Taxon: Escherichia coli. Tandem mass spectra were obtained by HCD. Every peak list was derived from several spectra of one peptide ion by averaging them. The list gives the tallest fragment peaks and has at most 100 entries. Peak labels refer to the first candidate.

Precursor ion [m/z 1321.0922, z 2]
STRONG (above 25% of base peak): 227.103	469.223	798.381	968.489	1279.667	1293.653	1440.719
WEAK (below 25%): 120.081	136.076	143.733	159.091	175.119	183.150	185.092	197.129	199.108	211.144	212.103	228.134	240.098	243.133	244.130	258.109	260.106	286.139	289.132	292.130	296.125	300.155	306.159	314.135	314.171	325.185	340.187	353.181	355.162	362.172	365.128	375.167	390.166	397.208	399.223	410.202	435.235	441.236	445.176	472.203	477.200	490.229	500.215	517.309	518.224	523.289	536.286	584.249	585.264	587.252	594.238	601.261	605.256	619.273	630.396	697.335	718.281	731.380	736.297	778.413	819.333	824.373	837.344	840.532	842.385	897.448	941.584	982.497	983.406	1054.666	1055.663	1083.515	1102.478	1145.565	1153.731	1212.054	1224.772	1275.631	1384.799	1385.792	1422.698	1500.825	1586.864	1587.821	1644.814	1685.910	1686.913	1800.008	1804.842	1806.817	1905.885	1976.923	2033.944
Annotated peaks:
immonium F: 120.081
immonium Y: 136.076
y1: 175.119
internal PI-CO: 183.150
internal SP: 185.092
internal PE-CO: 199.108
internal PI: 211.144
internal PE: 227.103
internal DAV: 286.139
y2-NH3: 289.132
internal YGA: 292.130
internal SPE-H2O: 296.125
internal IDA: 300.155
y2: 306.159
internal SPE: 314.135
internal C[Carbamidomethyl]GF: 365.128
internal PEY: 390.166
internal PIDA: 397.208
internal IDAV: 399.223
b4: 445.176
y3: 469.223
internal SPEY: 477.200
internal PEYGA: 518.224
y4: 584.249
internal PEYGAT: 619.273
y5: 697.335
b7-H2O: 718.281
b7: 736.297
y6: 798.381
b8-H2O: 819.333
b8: 837.344
y7: 897.448
y8: 968.489
y9: 1083.515
y21^2+: 1212.054
y11-H2O: 1275.631
y11: 1293.653
y12-H2O: 1422.698
y12: 1440.719
y14: 1644.814
y15: 1804.842
y16: 1905.885
y17: 1976.923
y18: 2033.944
Suggested sequence: MSPEYGATC[Carbamidomethyl]GFFPIDAVTLDYMR (firm, 99%)
Molecular formula: C118H173N27O36S3 | Theoretical neutral mass: 2640.1699 Da | Backbone bonds with an ion: 18 of 22 | Protein: Aconitate hydratase A (acnA, P25516) | Position in protein: 306-328 | Species: Escherichia coli | Stretches of unproven order: M1-S2, P3-E4, G10-F11, P13-I14